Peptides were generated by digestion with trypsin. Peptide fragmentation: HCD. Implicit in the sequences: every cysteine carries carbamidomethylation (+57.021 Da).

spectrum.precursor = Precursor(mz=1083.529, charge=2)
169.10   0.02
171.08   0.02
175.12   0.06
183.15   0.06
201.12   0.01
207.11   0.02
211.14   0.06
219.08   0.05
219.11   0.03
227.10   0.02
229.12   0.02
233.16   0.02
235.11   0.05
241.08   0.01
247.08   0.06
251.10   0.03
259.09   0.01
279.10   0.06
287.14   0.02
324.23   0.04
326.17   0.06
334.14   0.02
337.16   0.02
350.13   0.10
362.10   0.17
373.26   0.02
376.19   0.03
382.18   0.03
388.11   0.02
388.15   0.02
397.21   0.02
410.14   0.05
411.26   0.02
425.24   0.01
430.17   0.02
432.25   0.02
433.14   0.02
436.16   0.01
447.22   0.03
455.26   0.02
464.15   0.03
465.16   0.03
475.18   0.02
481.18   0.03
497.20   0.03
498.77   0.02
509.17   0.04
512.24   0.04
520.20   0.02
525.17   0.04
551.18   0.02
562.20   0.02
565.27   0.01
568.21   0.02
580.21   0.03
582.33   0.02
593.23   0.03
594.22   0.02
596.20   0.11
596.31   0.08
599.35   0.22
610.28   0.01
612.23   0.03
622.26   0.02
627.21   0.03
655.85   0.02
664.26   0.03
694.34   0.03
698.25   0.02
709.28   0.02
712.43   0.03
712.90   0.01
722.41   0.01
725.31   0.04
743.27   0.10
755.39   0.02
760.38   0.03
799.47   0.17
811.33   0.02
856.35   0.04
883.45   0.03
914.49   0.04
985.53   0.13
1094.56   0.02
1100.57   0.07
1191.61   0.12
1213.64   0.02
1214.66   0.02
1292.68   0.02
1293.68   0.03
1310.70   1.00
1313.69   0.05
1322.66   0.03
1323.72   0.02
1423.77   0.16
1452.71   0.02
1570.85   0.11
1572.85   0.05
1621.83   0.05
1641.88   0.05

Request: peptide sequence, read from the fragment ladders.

The neutral mass calculated from the precursor m/z 1083.529 and charge 2+ is 2165.043 Da.

y series, C-terminal end first, starting from the mass of water plus a proton (19.018):
y1 175.12: +156.10 = R
y3 373.26: +198.14 = a mass that would fit V + V
y5 599.35: +226.09 = perhaps E + P (order unknown)
y6 712.43: +113.08 = L/I
y7 799.47: +87.04 = S
y8 914.49: +115.02 = D
y9 985.53: +71.04 = A
y10 1100.57: +115.04 = D
y11 1213.64: +113.07 = L/I
y12 1310.70: +97.06 = P
y13 1423.77: +113.07 = L/I
y14 1570.85: +147.08 = F
y15 1641.88: +71.03 = A
Difference between MH+ and the last y ion: 524.17 = an unresolved gap

b ladder, starting at 1.007 for a proton, read from the N-terminus:
b2 247.08: +246.07 = perhaps D + M (order unknown)
b3 362.10: +115.02 = D
b4 525.17: +163.07 = Y
b5 596.20: +71.03 = A
b6 743.27: +147.07 = F
b7 856.35: +113.08 = L/I

The steps fix <246.07>DYAFLPLDADSL<226.09><198.14>R, where a mass stands for residues that they leave open. L = Leu or Ile.

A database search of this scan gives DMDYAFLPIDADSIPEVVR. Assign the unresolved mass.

The gap of 246.07 is DM, calculated 246.067.
The gap of 226.09 is PE, calculated 226.095.
The gap of 198.14 is VV, calculated 198.137.
Total: 2165.035 Da calculated, 2165.043 Da from the precursor.

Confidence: 99%
Peak labels: 175.12 -> y1 +R | 373.26 -> y3 +VV | 599.35 -> y5 +PE | 712.43 -> y6 +I | 799.47 -> y7 +S | 914.49 -> y8 +D | 985.53 -> y9 +A | 1100.57 -> y10 +D | 1213.64 -> y11 +I | 1310.70 -> y12 +P | 655.85 -> y12^2 | 1423.77 -> y13 +L | 1570.85 -> y14 +F | 1641.88 -> y15 +A | 247.08 -> b2 +DM | 362.10 -> b3 +D | 525.17 -> b4 +Y | 596.20 -> b5 +A | 743.27 -> b6 +F | 856.35 -> b7 +L | 582.33 -> y5-17 | 1292.68 -> y12-18 | 1293.68 -> y12-17 | 219.08 -> a2 | 568.21 -> a5 | 183.15 -> int. LP-28 | 201.12 -> int. SI | 207.11 -> int. YA-28 | 211.14 -> int. LP | 219.11 -> int. AF | 227.10 -> int. PE | 229.12 -> int. ID | 235.11 -> int. YA | 251.10 -> int. DY-28 | 279.10 -> int. DY | 324.23 -> int. LPI | 326.17 -> int. PID | 350.13 -> int. DYA | 382.18 -> int. YAF | 397.21 -> int. PIDA | 410.14 -> int. MDY | 425.24 -> int. PEVV | 481.18 -> int. MDYA | 497.20 -> int. DYAF | 512.24 -> int. PIDAD